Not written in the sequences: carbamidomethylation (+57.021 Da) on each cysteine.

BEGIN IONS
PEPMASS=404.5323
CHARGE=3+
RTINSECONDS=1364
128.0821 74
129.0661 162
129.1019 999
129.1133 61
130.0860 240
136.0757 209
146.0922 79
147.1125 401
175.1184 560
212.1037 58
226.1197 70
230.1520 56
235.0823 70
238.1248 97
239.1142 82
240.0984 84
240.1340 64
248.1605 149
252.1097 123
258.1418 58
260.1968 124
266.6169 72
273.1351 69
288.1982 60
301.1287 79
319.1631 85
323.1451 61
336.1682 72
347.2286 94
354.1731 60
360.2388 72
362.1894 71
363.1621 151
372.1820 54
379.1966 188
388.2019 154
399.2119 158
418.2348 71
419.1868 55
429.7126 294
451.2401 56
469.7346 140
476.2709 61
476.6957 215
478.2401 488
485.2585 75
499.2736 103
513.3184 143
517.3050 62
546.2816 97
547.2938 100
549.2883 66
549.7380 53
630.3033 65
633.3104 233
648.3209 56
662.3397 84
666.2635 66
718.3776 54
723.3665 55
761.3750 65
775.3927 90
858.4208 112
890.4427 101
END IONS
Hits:
* QQPPQSFSHR, probability 0.99
Modified residues: none
Mass error: -7.6 ppm
Bonds covered: 7 of 9
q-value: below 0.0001
Species: Cricetulus griseus
Order not fixed by the main ion series: S8-H9
Peaks accounted for: 175.12 [y1], 399.21 [y3], 546.28 [y4], 633.31 [y5], 761.38 [y6], 858.42 [y7], 429.71 [y7++], 478.24 [y8++], 319.16 [y8+++], 354.17 [b3], 372.18 [y6-H2O++], 469.73 [y8-NH3++], 239.11 [b2-H2O], 240.10 [b2-NH3], 336.17 [b3-H2O], 648.32 [b6-H2O], 129.11 [immonium R]
Likely interfering peptide: ANHPMDAEVTK, 3+, precursor 404.86. Ions: 147.11 [y1], 248.16 [y2], 323.15 [b3], 347.23 [y3], 476.27 [y4], 662.34 [y6], 666.26 [b6]

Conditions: Source organism: Cricetulus griseus. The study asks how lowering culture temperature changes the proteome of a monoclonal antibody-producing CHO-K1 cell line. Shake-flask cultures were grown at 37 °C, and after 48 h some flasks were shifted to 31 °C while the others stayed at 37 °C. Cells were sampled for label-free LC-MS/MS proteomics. Experimental condition: strain: CHO-K1 (monoclonal antibody producing); material: cells; medium: SFM-II; treatment: temperature shift to 31 °C. Digestion of the proteins employed trypsin. Fragmentation: HCD; instrument: Orbitrap Eclipse.